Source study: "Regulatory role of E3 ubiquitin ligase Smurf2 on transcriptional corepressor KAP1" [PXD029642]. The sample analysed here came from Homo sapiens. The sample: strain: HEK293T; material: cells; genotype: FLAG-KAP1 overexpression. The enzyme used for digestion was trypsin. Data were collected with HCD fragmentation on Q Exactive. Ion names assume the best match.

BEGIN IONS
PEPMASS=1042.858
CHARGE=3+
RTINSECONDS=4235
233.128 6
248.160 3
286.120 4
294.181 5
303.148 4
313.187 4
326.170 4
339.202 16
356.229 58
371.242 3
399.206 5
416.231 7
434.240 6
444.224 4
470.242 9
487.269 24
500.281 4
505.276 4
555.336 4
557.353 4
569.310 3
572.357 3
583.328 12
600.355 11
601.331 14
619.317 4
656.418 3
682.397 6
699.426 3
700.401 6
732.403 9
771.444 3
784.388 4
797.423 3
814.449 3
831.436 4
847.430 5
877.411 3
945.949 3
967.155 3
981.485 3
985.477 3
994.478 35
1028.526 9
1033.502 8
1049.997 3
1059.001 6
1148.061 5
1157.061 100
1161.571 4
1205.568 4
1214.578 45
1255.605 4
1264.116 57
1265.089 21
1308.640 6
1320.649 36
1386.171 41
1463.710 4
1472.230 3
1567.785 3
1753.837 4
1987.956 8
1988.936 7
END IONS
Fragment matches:
mz,ion
248.160,y2
434.240,y3
505.276,y4
619.317,y5
732.403,y6
847.430,y7
1033.502,y8
1161.571,y9
1308.640,y10
1567.785,y12
784.388,y12^2+
1753.837,y14
945.949,y15^2+
1987.956,y16
994.478,y16^2+
1059.001,y17^2+
1157.061,y19^2+
1214.578,y20^2+
1264.116,y21^2+
1320.649,y22^2+
1386.171,y23^2+
981.485,y24^3+
356.229,b3
487.269,b4
600.355,b5
699.426,b6
814.449,b7
416.231,y3-18
985.477,y16-18^2+
1049.997,y17-18^2+
1148.061,y19-18^2+
1205.568,y20-18^2+
1255.605,y21-17^2+
339.202,b3-17
470.242,b4-17
583.328,b5-17
682.397,b6-17
797.423,b7-17
572.357,a5
303.148,int K(+43.01)M
326.170,int PVE
Suggested sequence: ALK(+43.01)MIVDPVEPHGEMKFQWDLNAWTK (prob. 0.90)
Chemical formula: C143H216N36O39S2 | Calculated monoisotopic mass: 3125.5467 Da | Intensity explained: 82% | Bonds covered: 20 of 25 | Source protein: Transcription intermediary factor 1-beta (TRIM28, Q13263) | Organism: Homo sapiens | Precursor neutral mass: 3125.552 Da | Stretches of unproven order: A1-L2, P8-V9, G13-E14, M15-K16, T25-K26